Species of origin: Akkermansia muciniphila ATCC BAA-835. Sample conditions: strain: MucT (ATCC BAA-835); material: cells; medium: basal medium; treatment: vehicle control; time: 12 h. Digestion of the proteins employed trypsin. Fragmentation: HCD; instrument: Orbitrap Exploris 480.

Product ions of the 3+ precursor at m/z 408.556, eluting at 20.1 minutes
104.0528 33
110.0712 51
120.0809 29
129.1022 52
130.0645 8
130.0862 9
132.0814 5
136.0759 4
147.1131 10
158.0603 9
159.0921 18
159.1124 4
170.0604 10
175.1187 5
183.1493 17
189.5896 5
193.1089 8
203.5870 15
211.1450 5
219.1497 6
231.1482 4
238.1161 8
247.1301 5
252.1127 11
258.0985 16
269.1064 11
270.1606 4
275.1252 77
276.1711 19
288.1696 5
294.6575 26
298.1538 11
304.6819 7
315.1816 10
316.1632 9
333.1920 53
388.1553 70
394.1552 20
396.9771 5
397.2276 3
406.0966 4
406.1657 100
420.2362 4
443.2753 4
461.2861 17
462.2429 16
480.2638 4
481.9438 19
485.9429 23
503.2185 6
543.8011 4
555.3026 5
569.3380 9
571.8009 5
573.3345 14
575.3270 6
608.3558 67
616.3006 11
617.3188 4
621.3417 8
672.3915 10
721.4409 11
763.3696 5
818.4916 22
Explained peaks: 147.1131: y1, 333.1920: y2, 461.2861: y3, 231.1482: y3 2+, 608.3558: y4, 304.6819: y4 2+, 721.4409: y5, 818.4916: y6, 543.8011: y8 2+, 275.1252: b2, 406.1657: b3, 203.5870: b3 2+, 503.2185: b4, 252.1127: b4 2+, 616.3006: b5, 763.3696: b6, 129.1022: y1-H2O, 130.0862: y1-NH3, 315.1816: y2-H2O, 316.1632: y2-NH3, 443.2753: y3-H2O, 388.1553: b3-H2O, 247.1301: a2, 183.1493: internal PI-CO, 211.1450: internal PI, 269.1064: internal HM, 276.1711: internal FK, 672.3915: internal PIFKW, 104.0528: Imm-M, 110.0712: Imm-H, 120.0809: Imm-F, 159.0921: Imm-W
Call: HHMPIFKWK
Match probability: 0.99
Also possible: n/a
Molecular formula: C60H86N16O10S
Calculated monoisotopic mass: 1222.6434 Da
Explained intensity: 73%
Backbone bonds with an ion: 8 of 8
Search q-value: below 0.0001
Species: Akkermansia muciniphila
Neutral mass: 1222.646 Da
Stretches of unproven order: none